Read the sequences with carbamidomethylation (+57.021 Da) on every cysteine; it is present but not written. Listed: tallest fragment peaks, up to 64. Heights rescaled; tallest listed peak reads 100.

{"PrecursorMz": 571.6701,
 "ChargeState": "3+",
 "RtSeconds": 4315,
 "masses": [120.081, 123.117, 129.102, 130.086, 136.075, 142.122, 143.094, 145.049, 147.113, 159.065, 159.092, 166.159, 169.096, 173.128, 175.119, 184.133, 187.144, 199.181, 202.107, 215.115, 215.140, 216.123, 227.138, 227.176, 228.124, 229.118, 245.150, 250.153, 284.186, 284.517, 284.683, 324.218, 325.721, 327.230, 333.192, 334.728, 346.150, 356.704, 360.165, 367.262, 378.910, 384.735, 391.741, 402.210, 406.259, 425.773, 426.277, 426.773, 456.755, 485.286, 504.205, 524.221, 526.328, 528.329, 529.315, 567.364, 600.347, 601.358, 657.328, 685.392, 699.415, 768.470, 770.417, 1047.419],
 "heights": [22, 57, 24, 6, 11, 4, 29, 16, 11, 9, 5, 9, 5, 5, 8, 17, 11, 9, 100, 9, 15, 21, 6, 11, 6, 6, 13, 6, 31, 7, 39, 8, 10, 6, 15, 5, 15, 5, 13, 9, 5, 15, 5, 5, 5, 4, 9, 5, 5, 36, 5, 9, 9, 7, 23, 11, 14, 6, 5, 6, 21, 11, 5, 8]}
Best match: ITSIKDIGSVVAPVWK - probable, 90%
Modified residues: none | Calculated monoisotopic mass: 1711.9873 Da | Precursor mass error: +0.7 ppm | Intensity explained: 18% | Bond coverage: 6 of 15 | Source protein: DUF547 domain-containing protein (Esi_0100_0095, D8LCC9) | Observed mass: 1711.988 Da | Residues the ladder does not order: I1-T2, S3-V10, P13-V14
Ion assignments: 129.102 -> y1-H2O, 529.315 -> y4, 699.415 -> y6, 333.192 -> y2, 215.140 -> b2, 600.347 -> y5, 147.113 -> y1, 187.144 -> a2, 526.328 -> b5-NH3, 130.086 -> y1-NH3, 159.092 -> immonium W

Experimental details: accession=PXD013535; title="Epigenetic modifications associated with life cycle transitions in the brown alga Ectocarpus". This one is from Ectocarpus siliculosus. Conditions of this sample: strain: Ec32; material: histones from isolated nuclei; extract: acid-extracted histones, SDS-PAGE gel band, protease digest. enzyme=trypsin. Instrument used: Q Exactive HF-X. Fragmentation used: HCD.